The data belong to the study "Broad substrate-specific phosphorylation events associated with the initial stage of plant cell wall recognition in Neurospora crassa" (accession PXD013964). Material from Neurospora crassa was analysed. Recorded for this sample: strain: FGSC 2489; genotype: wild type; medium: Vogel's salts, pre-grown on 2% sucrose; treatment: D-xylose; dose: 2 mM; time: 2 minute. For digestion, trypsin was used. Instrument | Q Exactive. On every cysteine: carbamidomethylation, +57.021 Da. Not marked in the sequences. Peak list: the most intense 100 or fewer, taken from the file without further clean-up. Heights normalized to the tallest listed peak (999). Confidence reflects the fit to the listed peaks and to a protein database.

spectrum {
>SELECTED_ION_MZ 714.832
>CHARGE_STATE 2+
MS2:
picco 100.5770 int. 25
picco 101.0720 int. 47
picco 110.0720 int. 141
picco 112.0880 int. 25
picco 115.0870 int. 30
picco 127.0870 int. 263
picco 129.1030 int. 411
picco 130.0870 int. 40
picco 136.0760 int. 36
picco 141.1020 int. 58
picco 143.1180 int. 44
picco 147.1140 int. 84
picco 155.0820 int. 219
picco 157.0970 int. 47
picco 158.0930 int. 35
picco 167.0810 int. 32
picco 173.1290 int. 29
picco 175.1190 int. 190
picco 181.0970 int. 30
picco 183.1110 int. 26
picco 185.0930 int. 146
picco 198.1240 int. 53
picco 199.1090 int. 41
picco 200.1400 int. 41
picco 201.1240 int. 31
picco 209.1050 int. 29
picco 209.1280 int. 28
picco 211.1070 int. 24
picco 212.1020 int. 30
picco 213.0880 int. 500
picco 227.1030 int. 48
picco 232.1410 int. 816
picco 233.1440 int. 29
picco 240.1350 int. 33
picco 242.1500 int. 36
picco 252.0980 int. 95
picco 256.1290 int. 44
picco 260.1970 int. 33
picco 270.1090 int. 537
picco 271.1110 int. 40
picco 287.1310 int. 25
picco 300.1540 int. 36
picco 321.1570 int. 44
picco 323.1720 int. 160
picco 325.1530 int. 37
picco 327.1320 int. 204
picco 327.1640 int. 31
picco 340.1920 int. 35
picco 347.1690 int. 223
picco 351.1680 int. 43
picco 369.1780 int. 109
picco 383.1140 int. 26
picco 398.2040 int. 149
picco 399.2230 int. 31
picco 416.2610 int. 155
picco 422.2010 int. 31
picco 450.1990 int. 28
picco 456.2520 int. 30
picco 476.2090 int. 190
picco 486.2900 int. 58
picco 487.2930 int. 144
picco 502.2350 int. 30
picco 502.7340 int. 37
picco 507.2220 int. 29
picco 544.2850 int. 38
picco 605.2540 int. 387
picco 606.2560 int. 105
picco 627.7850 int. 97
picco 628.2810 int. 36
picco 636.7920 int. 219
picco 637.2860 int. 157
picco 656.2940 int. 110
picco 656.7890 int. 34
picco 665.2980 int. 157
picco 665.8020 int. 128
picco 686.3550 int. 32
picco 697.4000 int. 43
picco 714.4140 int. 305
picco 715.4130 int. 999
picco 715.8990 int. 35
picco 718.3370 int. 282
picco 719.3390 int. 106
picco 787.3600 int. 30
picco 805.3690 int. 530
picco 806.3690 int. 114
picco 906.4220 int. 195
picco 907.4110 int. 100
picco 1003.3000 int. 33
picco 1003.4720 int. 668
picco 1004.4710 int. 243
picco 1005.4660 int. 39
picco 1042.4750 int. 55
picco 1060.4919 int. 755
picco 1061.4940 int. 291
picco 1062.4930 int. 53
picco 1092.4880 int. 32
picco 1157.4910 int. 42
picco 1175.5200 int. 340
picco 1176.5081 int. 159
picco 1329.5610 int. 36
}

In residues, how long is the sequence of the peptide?
Number of residues: 14.

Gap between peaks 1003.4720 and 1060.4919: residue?
The spacing comes out at 57.0199. That corresponds to glycine (G), residue mass 57.0215.

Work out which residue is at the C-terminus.
Arginine [R].

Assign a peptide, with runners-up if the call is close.
VGPDGPTSLEEDGR (prob. 0.99)

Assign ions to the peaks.
112.0880	immonium R-NH3
127.0870	int. GP-CO
129.1030	a2
155.0820	int. GP
157.0970	b2
158.0930	y1-NH3
173.1290	int. SL-CO
175.1190	y1
181.0970	int. PT-H2O
185.0930	int. PD-CO
199.1090	int. PT
201.1240	int. SL
213.0880	int. PD
232.1410	y2
233.1440	y2+i
256.1290	int. GPT
270.1090	int. GPD
271.1110	int. GPD+i
327.1320	int. GPDG
347.1690	y3
351.1680	b4-H2O
369.1780	b4
399.2230	int. PTSL
476.2090	y4
502.2350	y9²⁺
502.7340	y9²⁺+i
605.2540	y5
606.2560	y5+i
627.7850	y12-H2O²⁺
628.2810	y12-H2O²⁺+i
636.7920	y12²⁺
656.2940	y13-H2O²⁺
665.2980	y13²⁺
665.8020	y13²⁺+i
718.3370	y6
719.3390	y6+i
787.3600	y7-H2O
805.3690	y7
806.3690	y7+i
906.4220	y8
1003.4720	y9
1004.4710	y9+i
1005.4660	y9+2i
1042.4750	y10-H2O
1060.4919	y10
1061.4940	y10+i
1062.4930	y10+2i
1175.5200	y11

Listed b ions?
b2 and b4.

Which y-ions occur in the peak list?
y1, y2, y3, y4, y5, y6, y7, y8, y9, y10, y11, y12 and y13.

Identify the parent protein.
Mog1p/PsbP-like protein (NCU06875, Q7S3H8), residues 55 to 68.